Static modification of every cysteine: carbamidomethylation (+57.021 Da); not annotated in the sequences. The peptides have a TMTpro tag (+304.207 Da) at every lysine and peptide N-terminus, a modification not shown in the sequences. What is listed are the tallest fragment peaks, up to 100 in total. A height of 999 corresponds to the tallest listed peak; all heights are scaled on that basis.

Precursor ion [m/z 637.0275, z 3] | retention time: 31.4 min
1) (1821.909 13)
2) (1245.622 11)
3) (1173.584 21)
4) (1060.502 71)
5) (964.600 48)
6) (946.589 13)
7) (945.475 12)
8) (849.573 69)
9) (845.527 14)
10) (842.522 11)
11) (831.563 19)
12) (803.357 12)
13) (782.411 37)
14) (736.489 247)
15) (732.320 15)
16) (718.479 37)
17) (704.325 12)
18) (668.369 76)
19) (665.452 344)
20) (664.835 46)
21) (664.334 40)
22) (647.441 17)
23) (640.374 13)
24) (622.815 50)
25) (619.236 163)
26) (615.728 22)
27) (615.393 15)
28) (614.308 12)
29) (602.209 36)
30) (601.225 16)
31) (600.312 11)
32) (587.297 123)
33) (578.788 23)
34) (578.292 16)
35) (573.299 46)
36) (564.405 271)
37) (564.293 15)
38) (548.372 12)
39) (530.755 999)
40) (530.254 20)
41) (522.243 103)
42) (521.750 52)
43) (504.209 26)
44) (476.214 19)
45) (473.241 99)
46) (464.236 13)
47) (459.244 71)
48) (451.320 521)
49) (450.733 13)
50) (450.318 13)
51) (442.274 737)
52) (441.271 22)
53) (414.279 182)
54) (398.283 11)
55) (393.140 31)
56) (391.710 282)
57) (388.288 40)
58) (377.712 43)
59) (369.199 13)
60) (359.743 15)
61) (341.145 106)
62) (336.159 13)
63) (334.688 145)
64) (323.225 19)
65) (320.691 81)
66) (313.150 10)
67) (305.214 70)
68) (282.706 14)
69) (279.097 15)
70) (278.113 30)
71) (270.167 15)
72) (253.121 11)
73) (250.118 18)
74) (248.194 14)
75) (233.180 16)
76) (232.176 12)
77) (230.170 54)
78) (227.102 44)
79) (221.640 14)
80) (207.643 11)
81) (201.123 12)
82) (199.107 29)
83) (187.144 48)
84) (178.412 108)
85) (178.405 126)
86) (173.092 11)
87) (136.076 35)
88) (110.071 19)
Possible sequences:
#1 HPENYDLATLK (high, 99%)
Modifications: only the fixed ones
Calculated mass: 1908.0602 Da
Share of listed intensity explained: 84%
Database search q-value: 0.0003
Peak labels: 110.071 [immonium H]; 136.076 [immonium Y]; 173.092 [internal-AT]; 199.107 [internal-PE-CO]; 221.640 [b1++]; 227.102 [internal-PE]; 250.118 [internal-NY-CO]; 270.167 [b2++]; 278.113 [internal-NY]; 279.097 [internal-YD]; 282.706 [y2++]; 305.214 [cleaved tag]; 334.688 [b3++]; 341.145 [internal-PEN]; 359.743 [y4-H2O++]; 391.710 [b4++]; 393.140 [internal-NYD]; 414.279 [a1+]; 442.274 [b1+]; 451.320 [y1+]; 464.236 [b5-H2O++]; 473.241 [b5++]; 504.209 [internal-PENY]; 521.750 [b6-H2O++]; 522.243 [b6-NH3++]; 530.755 [b6++]; 564.405 [y2+]; 578.292 [b7-H2O++]; 578.788 [b7-NH3++]; 587.297 [b7++]; 614.308 [b8-NH3++]; 619.236 [internal-PENYD]; 622.815 [b8++]; 640.374 [a3+]; 647.441 [y3-H2O+]; 664.334 [b9-H2O++]; 664.835 [b9-H2O++ M+1]; 665.452 [y3+]; 668.369 [b3+]; 718.479 [y4-H2O+]; 732.320 [internal-PENYDL]; 736.489 [y4+]; 782.411 [b4+]; 831.563 [y5-H2O+]; 849.573 [y5+]; 945.475 [b5+]; 946.589 [y6-H2O+]; 964.600 [y6+]; 1060.502 [b6+]; 1173.584 [b7+]

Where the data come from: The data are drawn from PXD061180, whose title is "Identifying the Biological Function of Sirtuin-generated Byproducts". Species of origin: Homo sapiens. Recorded for this sample: strain: HCT116; material: cell lysate; extract: soluble fraction after 48-58 °C heat gradient; multiplexed treatments: water control, O-acetyl-ADP-ribose, ADP-ribose, nicotinamide, NAD, AMP (1 mM each). Proteins were subjected to digestion with trypsin. These are HCD spectra acquired on Orbitrap Fusion Lumos.